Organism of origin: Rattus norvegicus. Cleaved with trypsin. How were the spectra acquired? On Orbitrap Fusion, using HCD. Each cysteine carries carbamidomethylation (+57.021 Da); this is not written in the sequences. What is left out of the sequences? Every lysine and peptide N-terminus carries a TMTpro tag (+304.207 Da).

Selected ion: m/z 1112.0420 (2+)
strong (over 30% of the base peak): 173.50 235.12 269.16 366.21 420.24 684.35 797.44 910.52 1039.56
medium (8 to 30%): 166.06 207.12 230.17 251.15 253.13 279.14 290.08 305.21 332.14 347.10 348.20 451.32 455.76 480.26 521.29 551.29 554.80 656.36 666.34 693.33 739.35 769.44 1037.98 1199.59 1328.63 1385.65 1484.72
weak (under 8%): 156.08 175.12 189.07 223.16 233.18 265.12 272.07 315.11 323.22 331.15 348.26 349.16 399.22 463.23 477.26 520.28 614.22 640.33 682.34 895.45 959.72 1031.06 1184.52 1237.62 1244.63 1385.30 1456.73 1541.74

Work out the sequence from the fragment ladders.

A precursor at m/z 1112.0420 with charge 2+ means a neutral mass of 2222.069 Da.

y series (read from the C-terminus; start 19.018, water plus a proton):
y2 269.16: +250.14 = a gap (could be H + L/I, in either order)
y3 366.21: +97.05 = P
y4 480.26: +114.05 = N
y5 551.29: +71.03 = A
y6 682.34: +131.05 = M
y7 739.35: +57.01 = G
y 895.45: +156.10 = a gap (could be R, or G + V, in either order)
y 1184.52: +289.07 = a gap (could be C(+57.02) + E, in either order)
From the last y ion up to MH+: 1038.56 = an unresolved gap

b ladder as read from the N-terminus, with a proton (1.007) as the base:
b1 420.24: +419.23 = D with the terminal +304.21
b2 521.29: +101.05 = T
b3 684.35: +163.06 = Y
b4 797.44: +113.09 = L/I
b5 910.52: +113.08 = L/I
b6 1039.56: +129.04 = E
b7 1199.59: +160.03 = C(+57.02)
b8 1328.63: +129.04 = E
b9 1385.65: +57.02 = G
b10 1484.72: +99.07 = V
b11 1541.74: +57.02 = G

These singly charged ions give only part of the sequence: DTYLLECEGVGMANP(250.14 Da). Any L could be I.

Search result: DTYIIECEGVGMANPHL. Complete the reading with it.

The gap of 250.14 is HL, calculated 250.143.
Total: 2222.067 Da calculated, 2222.069 Da from the precursor.

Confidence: 0.99
Fragment ions:
269.16  y(2)
366.21  y(3)
480.26  y(4)
551.29  y(5)
682.34  y(6)
739.35  y(7)
895.45  y(9)
1184.52  y(11)
420.24  b(1)
521.29  b(2)
684.35  b(3)
797.44  b(4)
910.52  b(5)
1039.56  b(6)
1199.59  b(7)
1328.63  b(8)
1385.65  b(9)
1484.72  b(10)
1541.74  b(11)
251.15  y(2)-H2O
348.20  y(3)-H2O
463.23  y(4)-NH3
666.34  b(3)-H2O
1037.98  b(16)-NH3++
656.36  a(3)
769.44  a(4)
1456.73  a(10)
189.07  internal GM
207.12  internal PH-CO
235.12  internal PH
265.12  internal TY
272.07  internal EC-H2O
290.08  internal EC
347.10  internal CEG
349.16  internal NPH
305.21  tag ion